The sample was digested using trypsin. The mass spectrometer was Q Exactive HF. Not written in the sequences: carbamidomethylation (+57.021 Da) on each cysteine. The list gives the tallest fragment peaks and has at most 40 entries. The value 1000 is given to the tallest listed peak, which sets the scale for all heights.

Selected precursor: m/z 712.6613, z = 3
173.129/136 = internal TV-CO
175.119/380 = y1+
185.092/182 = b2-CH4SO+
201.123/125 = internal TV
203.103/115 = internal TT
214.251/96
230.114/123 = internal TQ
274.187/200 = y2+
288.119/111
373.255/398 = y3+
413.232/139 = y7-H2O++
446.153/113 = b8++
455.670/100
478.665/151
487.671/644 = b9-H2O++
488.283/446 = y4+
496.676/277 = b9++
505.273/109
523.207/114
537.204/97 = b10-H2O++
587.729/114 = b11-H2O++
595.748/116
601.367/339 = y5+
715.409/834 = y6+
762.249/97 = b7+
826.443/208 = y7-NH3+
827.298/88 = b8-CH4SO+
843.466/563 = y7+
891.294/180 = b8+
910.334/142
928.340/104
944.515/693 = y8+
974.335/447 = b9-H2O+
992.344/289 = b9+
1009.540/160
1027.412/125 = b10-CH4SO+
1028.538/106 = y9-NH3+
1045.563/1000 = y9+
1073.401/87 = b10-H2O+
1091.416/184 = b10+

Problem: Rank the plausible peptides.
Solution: M(ox)TGHM(ox)GDETVTTQNLDVVR (confident, 99%)

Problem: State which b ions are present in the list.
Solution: b7, b8, b9 and b10.

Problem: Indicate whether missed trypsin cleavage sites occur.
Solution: No missed sites.